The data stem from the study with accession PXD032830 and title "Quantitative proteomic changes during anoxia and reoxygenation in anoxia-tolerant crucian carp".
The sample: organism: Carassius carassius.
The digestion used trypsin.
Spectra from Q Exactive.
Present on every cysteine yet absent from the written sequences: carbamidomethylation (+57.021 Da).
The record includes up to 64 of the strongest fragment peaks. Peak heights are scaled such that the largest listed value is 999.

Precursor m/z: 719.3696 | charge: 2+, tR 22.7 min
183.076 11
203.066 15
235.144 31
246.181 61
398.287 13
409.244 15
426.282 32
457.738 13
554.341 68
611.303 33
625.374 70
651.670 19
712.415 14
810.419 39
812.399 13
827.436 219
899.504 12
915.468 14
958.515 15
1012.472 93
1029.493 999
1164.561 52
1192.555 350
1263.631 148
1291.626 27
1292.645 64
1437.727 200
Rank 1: RVGIQASDSDYVK
Estimated probability: 99%
Calculated mass: 1436.7260 Da; Bond coverage: 9 of 12; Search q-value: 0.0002; Observed mass: 1436.725 Da; Residues whose order the peaks leave open: R1-I4
Assignments: 1029.493 -> b10, 1192.555 -> b11, 827.436 -> b8, 1437.727 -> precursor, 1263.631 -> y12-H2O, 625.374 -> b6, 554.341 -> b5, 246.181 -> y2, 1164.561 -> y11-H2O, 611.303 -> y5, 426.282 -> b4, 1291.626 -> b12, 409.244 -> y3, 203.066 -> int SD, 712.415 -> b7, 398.287 -> a4, 457.738 -> b9²⁺